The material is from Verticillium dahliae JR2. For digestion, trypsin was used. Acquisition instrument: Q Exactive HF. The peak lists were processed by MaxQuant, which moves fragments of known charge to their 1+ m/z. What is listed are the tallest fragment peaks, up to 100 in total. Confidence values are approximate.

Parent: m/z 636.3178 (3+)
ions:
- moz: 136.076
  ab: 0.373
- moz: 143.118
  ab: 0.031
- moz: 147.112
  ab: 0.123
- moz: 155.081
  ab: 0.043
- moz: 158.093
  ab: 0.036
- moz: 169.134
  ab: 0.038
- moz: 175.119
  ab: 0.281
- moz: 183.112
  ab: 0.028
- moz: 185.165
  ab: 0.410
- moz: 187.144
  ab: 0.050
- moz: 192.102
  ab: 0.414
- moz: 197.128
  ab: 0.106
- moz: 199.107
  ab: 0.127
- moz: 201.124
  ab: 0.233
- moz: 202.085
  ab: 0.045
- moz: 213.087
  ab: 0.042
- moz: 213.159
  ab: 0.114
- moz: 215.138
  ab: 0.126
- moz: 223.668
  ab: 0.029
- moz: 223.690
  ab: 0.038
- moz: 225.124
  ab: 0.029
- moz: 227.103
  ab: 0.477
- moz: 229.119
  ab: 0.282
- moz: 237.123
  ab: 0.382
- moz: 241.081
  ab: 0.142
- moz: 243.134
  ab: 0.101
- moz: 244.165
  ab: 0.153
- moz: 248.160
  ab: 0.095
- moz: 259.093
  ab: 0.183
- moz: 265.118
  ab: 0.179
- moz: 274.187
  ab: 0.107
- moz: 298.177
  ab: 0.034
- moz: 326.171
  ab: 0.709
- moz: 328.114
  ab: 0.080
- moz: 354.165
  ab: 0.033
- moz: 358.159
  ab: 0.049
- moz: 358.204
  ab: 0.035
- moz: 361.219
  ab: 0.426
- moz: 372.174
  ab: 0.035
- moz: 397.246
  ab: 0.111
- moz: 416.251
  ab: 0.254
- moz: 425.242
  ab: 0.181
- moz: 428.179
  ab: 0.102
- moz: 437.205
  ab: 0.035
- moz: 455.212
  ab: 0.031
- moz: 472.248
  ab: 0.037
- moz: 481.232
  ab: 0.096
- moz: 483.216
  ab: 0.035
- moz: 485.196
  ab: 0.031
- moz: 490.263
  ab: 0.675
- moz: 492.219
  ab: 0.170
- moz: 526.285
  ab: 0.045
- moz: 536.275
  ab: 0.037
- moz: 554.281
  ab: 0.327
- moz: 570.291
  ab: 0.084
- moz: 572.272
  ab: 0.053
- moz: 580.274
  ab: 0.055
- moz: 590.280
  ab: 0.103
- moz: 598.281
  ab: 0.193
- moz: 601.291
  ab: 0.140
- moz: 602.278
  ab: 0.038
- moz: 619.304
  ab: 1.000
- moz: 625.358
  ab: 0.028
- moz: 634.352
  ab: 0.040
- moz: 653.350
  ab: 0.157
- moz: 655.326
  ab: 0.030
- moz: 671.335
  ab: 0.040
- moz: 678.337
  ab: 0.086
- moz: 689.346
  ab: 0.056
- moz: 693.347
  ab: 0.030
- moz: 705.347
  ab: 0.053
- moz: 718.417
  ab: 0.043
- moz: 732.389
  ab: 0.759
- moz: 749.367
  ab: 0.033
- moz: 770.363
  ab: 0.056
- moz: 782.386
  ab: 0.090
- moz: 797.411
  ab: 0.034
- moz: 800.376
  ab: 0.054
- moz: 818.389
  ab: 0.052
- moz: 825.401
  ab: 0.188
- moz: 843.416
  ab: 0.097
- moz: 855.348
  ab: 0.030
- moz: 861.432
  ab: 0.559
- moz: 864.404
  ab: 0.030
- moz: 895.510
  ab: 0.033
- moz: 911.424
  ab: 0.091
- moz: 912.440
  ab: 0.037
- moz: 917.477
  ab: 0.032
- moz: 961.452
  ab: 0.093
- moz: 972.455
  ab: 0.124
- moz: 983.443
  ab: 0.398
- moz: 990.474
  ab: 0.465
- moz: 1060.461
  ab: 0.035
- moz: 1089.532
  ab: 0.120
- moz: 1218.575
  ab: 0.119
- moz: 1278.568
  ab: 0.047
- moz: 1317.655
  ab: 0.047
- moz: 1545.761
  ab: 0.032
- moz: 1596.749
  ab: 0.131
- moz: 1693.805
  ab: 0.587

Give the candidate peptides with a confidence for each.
{"YTPEVVEVEELEESVR": 0.90}

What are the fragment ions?
imm. Y at 136.076 | y1-NH3 at 158.093 | y1 at 175.119 | TP internal at 199.107 | EV-CO internal at 201.124 | EL-CO internal at 215.138 | EL-H2O internal at 225.124 | PE internal at 227.103 | EV internal at 229.119 | a2 at 237.123 | EE-H2O internal at 241.081 | EL internal at 243.134 | EE internal at 259.093 | b2 at 265.118 | y2 at 274.187 | PEV internal at 326.171 | EEL-H2O internal at 354.165 | EVE internal at 358.159 | y3 at 361.219 | EEL internal at 372.174 | PEVV internal at 425.242 | y4-H2O at 472.248 | y4 at 490.263 | y9-H2O(2+) at 536.275 | PEVVE internal at 554.281 | b5-H2O at 572.272 | b5 at 590.280 | y5-H2O at 601.291 | y5-NH3 at 602.278 | y5 at 619.304 | PEVVEV internal at 653.350 | b6-H2O at 671.335 | b6 at 689.346 | y6 at 732.389 | b7-H2O at 800.376 | b7 at 818.389 | y7-H2O at 843.416 | y7 at 861.432 | y8-H2O at 972.455 | y8 at 990.474 | y9 at 1089.532 | y10 at 1218.575 | y11 at 1317.655 | y13 at 1545.761

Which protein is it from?
Deoxyuridine 5'-triphosphate nucleotidohydrolase (BJF96_g2207, A0A2J8F3H2), residues 162 to 177.

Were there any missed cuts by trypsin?
Missed cleavages: none.

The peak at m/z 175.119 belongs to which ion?
m/z 175.119 is labelled y1, which refers to the last residue (R), charge 1+.

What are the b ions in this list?
b2, b5, b6 and b7.